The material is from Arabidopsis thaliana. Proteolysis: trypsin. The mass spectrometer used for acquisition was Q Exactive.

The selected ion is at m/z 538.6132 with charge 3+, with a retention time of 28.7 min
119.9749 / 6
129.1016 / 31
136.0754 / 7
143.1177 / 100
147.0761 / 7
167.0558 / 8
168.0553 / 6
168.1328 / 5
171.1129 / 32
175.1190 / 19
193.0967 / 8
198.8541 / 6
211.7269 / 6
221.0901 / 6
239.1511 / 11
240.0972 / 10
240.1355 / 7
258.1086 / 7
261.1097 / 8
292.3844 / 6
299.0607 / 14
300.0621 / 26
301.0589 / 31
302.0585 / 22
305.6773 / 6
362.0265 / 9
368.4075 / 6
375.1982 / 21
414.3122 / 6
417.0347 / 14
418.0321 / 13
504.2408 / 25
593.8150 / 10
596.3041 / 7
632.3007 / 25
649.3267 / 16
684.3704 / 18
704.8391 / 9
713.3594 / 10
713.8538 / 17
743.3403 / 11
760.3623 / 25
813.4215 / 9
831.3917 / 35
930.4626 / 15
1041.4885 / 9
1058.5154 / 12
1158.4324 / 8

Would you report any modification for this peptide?
No.

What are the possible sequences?
* AVEQKQVAQQEAER (prob. 99%)

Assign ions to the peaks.
143.1177,a2
171.1129,b2
175.1190,y1
240.0972,internal-EQ-H2O
258.1086,internal-EQ
375.1982,y3
504.2408,y4
593.8150,y10++
632.3007,y5
649.3267,y11-NH3++
684.3704,b6
713.3594,y12-H2O++
713.8538,y12-NH3++
743.3403,y6-NH3
760.3623,y6
831.3917,y7
930.4626,y8
1041.4885,y9-NH3
1058.5154,y9

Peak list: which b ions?
b2 and b6.

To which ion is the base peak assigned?
Ion: a2. m/z: 143.1177. Corresponds to the first 2 residues (AV), charge 1+, minus CO.

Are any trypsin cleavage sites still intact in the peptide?
The peptide has 1, after K5.